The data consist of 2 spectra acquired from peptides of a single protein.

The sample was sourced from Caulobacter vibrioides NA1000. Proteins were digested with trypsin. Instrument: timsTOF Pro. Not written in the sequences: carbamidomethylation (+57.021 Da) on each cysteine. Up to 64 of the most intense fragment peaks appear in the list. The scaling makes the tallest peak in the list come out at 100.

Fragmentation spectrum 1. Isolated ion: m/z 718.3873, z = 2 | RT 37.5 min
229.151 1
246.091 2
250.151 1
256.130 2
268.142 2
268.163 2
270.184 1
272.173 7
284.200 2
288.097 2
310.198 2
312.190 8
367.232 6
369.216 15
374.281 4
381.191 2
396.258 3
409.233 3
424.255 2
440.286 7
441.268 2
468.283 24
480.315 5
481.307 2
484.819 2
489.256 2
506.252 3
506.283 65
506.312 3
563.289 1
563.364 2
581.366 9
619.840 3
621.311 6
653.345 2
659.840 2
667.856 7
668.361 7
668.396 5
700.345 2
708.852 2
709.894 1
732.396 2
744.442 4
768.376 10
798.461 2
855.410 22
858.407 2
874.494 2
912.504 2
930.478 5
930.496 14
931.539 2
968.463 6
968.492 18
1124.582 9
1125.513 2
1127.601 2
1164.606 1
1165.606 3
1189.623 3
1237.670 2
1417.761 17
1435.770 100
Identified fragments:
- y_2, 272.173
- y_3, 409.233
- y_4, 506.283
- y_5, 621.311
- y_6, 768.376
- y_7, 855.410
- y_8, 968.492
- y_10, 1124.582
- y_11, 1237.670
- y_12 2+, 667.856
- b_3, 312.190
- b_4, 369.216
- b_5, 468.283
- b_6, 581.366
- b_7, 668.396
- b_9, 930.496
- b_11, 1164.606
- y_4-NH3, 489.256
- b_6-H2O, 563.364
- a_3, 284.200
- a_5, 440.286
- p, 1435.770
- internal PLGV, 367.232
- internal PLGVI, 480.315
- y_12 2+ iso1, 668.361
Suggested sequence: TPLGVISFDPHPR
Confidence: near certain, 99%

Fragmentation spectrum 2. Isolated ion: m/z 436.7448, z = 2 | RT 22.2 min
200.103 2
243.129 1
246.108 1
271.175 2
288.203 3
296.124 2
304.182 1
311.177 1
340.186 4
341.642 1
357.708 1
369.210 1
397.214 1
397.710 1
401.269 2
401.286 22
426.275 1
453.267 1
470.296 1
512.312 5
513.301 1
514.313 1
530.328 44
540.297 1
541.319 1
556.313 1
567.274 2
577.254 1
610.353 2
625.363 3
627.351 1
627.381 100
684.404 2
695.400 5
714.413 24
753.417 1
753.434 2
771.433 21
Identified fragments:
- y_2, 288.203
- y_3, 401.286
- y_4, 530.328
- y_5, 627.381
- y_6, 714.413
- y_6 2+, 357.708
- y_7, 771.433
- b_3, 246.108
- y_2-NH3, 271.175
- y_4-NH3, 513.301
- y_5-NH3, 610.353
- y_7-H2O, 753.417
- b_6-H2O, 567.274
- internal PEL, 340.186
- internal PELL, 453.267
Suggested sequence: TGSPELLR
Confidence: near certain, 99%

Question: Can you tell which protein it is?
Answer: Riboflavin biosynthesis protein (CCNA_00740, A0A0H3C659).

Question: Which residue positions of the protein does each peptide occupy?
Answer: TPLGVISFDPHPR (49-61), TGSPELLR (135-142).

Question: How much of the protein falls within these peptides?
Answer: Sequence coverage: 21/313 residues, 7%.